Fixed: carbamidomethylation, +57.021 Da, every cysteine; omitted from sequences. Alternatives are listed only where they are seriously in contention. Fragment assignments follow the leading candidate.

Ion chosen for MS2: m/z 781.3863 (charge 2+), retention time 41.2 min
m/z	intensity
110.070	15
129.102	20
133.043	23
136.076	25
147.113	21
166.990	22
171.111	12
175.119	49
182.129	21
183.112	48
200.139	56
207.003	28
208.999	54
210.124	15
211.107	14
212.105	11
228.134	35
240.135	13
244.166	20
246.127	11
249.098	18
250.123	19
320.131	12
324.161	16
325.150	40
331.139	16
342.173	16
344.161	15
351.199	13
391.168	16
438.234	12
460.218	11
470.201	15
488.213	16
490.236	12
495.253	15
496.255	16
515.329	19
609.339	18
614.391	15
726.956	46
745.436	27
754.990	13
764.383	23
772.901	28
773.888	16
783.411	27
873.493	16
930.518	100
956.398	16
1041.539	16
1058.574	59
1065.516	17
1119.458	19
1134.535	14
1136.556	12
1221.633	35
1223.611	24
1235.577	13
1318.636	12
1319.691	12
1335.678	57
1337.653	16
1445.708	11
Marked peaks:
- imm(Y), 136.076
- y1, 175.119
- a2, 183.112
- b2, 211.107
- b3, 325.150
- a4, 460.218
- b4-H2O, 470.201
- b4, 488.213
- y4, 515.329
Call: [-17.0265]-QVNYQGQM[+15.9949]VNLIR - fairly confident
PTMs: cyclisation to pyroglutamate on the N-terminus and oxidation on M8; Mass error: -8.8 ppm; Share of listed intensity explained: 16%; Bonds covered: 5 of 12; Neutral mass: 1560.758 Da; Stretches of unproven order: Q1-V2, Q5-V9, N10-I12

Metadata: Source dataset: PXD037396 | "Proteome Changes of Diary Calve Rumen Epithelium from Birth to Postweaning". Material from Bos taurus was analysed. The sample: strain: Holstein; material: rumen epithelium. Cleavage enzyme: trypsin. Note that the data were acquired on Q Exactive HF with HCD fragmentation.